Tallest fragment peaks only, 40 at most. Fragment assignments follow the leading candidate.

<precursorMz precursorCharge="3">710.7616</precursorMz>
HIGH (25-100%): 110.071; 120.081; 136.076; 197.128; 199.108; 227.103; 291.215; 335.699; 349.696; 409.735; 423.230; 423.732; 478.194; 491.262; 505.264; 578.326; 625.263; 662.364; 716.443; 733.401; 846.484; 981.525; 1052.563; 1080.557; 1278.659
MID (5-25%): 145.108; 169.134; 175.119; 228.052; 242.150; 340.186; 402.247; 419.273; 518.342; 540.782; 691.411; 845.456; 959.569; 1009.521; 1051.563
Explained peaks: 120.081 [F immonium], 145.108 [intact tag], 291.215 [y1], 402.247 [y2-NH3], 419.273 [y2], 518.342 [y3], 662.364 [b4], 716.443 [y5], 733.401 [b5], 846.484 [b6], 959.569 [b7]
Proposed sequence: [iTRAQ4plex]-IFQEALIQITLPTVQK[iTRAQ4plex] - 99%
Molecular formula: C94[13C]6H168N22[15N]2O26
Calculated mass: 2129.2704 Da
Share of listed intensity explained: 39%
Backbone bonds with an ion: 8 of 15
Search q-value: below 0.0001
Source protein: Protein Niban 1 (Niban1, Q3UW53)
Residues: 494-509
Observed mass: 2129.263 Da
Order not fixed by the main ion series: I1-E4, Q8-L11, P12-T13

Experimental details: The biological material was derived from Mus musculus. Conditions of this sample: material: sperm; itraq mix: Cmtm4 knockout and wild type. Proteolysis: trypsin. Instrument = Q Exactive.